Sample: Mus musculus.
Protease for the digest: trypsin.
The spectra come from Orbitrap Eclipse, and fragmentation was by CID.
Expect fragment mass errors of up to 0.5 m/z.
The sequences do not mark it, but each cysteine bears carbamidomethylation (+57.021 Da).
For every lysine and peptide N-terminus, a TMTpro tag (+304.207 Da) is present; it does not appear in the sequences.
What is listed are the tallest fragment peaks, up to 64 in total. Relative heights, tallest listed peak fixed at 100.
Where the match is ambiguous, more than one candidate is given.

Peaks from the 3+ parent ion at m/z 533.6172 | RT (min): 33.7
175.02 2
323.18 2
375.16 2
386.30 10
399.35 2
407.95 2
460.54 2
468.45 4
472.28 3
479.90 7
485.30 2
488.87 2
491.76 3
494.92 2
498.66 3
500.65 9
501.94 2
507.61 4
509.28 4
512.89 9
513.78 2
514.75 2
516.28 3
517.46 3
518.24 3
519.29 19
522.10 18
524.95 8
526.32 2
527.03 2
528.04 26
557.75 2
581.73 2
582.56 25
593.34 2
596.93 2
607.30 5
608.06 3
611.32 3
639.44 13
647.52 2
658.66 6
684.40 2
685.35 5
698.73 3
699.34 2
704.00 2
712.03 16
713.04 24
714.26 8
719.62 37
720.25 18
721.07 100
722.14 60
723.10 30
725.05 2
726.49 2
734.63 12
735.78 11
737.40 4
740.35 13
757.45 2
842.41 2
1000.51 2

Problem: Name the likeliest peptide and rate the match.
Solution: YNPYTNRPNR, high

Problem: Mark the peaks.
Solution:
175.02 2 y1
323.18 2 n/a
375.16 2 n/a
386.30 10 y3
399.35 2 n/a
407.95 2 n/a
460.54 2 n/a
468.45 4 b1
472.28 3 b5^2
479.90 7 n/a
485.30 2 n/a
488.87 2 n/a
491.76 3 n/a
494.92 2 n/a
498.66 3 n/a
500.65 9 n/a
501.94 2 n/a
507.61 4 n/a
509.28 4 y8^2
512.89 9 n/a
513.78 2 n/a
514.75 2 n/a
516.28 3 n/a
517.46 3 n/a
518.24 3 n/a
519.29 19 n/a
522.10 18 n/a
524.95 8 n/a
526.32 2 n/a
527.03 2 n/a
528.04 26 p-H2O^3
557.75 2 n/a
581.73 2 n/a
582.56 25 b2
593.34 2 n/a
596.93 2 n/a
607.30 5 b7^2
608.06 3 n/a
611.32 3 n/a
639.44 13 n/a
647.52 2 n/a
658.66 6 n/a
684.40 2 n/a
685.35 5 n/a
698.73 3 n/a
699.34 2 n/a
704.00 2 b9-H2O^2
712.03 16 n/a
713.04 24 b9^2
714.26 8 n/a
719.62 37 n/a
720.25 18 n/a
721.07 100 n/a
722.14 60 n/a
723.10 30 n/a
725.05 2 n/a
726.49 2 n/a
734.63 12 n/a
735.78 11 n/a
737.40 4 n/a
740.35 13 y6-NH3
757.45 2 y6
842.41 2 b4
1000.51 2 y8-NH3